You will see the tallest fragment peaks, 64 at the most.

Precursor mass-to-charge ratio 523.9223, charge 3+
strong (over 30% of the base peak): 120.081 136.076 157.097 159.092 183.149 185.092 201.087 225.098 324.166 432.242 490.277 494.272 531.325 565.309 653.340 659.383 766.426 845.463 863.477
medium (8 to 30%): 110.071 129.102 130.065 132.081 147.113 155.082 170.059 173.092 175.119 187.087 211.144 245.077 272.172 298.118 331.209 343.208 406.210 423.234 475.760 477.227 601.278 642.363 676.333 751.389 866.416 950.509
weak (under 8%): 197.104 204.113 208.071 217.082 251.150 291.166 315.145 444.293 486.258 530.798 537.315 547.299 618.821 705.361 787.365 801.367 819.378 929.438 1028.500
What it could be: {"SHVVAAWDKLEDEA": 0.99}
Modifications: none
Elemental formula: C69H104N18O24
Theoretical neutral mass: 1568.7471 Da
Error: -1.3 ppm
Bonds covered: 9 of 13
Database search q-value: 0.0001
Taxon: Paracoccus denitrificans
Precursor neutral mass: 1568.745 Da
Residues the ladder does not order: S1-H2, K9-E11, E13-A14
Ion assignments: 159.092 (Imm-W), 225.098 (b_2), 324.166 (b_3), 201.087 (y_2-H2O), 494.272 (b_5), 565.309 (b_6), 423.234 (b_4), 110.071 (Imm-H), 866.416 (b_8), 676.333 (b_12²⁺), 751.389 (b_7), 819.378 (y_7), 486.258 (internal DKLE), 801.367 (y_7-H2O), 537.315 (a_6), 547.299 (b_6-H2O), 197.104 (a_2), 618.821 (b_11²⁺)

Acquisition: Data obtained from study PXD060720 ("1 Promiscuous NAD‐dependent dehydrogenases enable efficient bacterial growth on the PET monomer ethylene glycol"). Origin (species): Paracoccus denitrificans SD1. Recorded for this sample: material: cells. Proteins were subjected to digestion with trypsin. The instrument was Orbitrap Exploris 480, and the fragmentation method was HCD.